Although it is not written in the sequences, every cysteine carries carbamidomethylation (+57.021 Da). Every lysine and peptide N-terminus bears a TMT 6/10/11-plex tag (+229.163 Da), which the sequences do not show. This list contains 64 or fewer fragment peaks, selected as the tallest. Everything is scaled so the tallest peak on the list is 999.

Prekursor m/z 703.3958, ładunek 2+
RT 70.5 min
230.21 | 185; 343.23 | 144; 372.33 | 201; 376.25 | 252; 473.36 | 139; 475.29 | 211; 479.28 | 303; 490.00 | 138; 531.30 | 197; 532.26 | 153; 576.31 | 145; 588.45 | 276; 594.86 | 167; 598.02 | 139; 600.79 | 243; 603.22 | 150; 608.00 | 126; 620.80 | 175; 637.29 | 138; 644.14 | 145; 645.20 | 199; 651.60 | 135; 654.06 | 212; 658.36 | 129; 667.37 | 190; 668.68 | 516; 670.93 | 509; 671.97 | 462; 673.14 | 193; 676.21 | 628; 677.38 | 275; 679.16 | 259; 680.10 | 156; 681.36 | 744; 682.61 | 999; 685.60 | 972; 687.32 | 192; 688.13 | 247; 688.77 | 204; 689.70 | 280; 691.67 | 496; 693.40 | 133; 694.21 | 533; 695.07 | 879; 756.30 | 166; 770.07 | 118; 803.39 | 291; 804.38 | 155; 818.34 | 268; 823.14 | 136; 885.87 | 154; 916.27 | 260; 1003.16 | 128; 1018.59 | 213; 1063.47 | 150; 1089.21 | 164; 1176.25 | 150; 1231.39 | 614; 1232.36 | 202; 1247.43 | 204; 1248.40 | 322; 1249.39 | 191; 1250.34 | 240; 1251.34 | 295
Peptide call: SASITNLSLDR (prob. 99%)
Molecular formula: C56[13C]4H105N16[15N]O21
Monoisotopic mass: 1404.7775 Da
Error: -0.4 ppm
Share of listed intensity explained: 19%
Backbone bonds with an ion: 6 of 10
Protein: 1-phosphatidylinositol 3-phosphate 5-kinase (PIKFYVE, Q9Y2I7)
Position in protein: 305-315
Measured neutral mass: 1404.777 Da
Ion assignments:
490.00 → y4
603.22 → y5 +L
818.34 → y7 +TN
1018.59 → y9 +SI
475.29 → b3 +SAS
588.45 → b4 +I
803.39 → b6 +TN
916.27 → b7 +L
1231.39 → b10 +SLD
694.21 → p-H2O^2
804.38 → b6 isotope
1232.36 → b10 isotope

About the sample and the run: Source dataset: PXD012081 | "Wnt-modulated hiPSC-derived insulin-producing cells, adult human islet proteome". Organism of origin: Homo sapiens. Experimental condition: run type: fraction series; material: hiPSC-derived pancreatic endocrine cells and adult pancreatic islets (mixed in TMT pool); extract: basic pH reversed-phase peptide fraction. Cleavage enzyme: trypsin. The peptide ions were fragmented by CID; the mass spectrometer was Orbitrap Fusion. MS2 resolution: low (0.5 m/z tolerance).